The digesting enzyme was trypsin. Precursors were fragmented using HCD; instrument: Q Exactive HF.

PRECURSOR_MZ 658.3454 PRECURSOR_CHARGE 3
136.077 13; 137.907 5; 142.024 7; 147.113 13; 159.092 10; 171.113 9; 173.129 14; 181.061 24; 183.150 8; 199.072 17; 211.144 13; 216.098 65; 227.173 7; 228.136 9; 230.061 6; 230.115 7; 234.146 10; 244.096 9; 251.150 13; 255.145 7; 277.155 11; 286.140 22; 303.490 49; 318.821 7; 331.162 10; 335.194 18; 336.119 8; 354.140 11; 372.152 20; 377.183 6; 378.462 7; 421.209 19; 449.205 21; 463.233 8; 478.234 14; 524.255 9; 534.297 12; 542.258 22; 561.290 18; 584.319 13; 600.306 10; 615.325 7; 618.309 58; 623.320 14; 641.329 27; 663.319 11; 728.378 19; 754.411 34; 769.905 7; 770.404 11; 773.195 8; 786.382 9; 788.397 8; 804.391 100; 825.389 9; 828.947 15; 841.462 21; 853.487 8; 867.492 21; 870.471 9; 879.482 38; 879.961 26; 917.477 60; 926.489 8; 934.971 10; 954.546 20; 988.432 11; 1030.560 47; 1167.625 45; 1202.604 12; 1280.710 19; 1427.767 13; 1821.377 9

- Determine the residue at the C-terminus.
  K (lysine).

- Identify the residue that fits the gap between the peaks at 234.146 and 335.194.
  Spacing 101.048 -> threonine (T), residue mass 101.048.

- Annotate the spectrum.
  y1 +K 147.113, y2 +S 234.146, y3 +T 335.194, y5 +PE 561.290, y6 +G 618.309, y7 +W 804.391, y8 +I 917.477, y9 +L 1030.560, y10 +H 1167.625, y10^2+ 584.319, y11 +I 1280.710, y12 +F 1427.767, y14^2+ +TQ 828.947, y15^2+ +T 879.482, b2 +SQ 216.098, y3-H2O^2+ 159.092, y6-H2O 600.306, y7-H2O 786.382, y13-NH3^2+ 769.905, y15-H2O^2+ 870.471, y16-NH3^2+ 934.971, b2-NH3 199.072, b7-H2O 788.397, b8-H2O^2+ 463.233, QT internal 230.115, IH internal 251.150, QTT internal 331.162, TQF internal 377.183, TTQF internal 478.234, y13-NH3^2+ iso1 770.404

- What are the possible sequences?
  SQTTQFIHLIWGPETSK
Chance of being right: 99%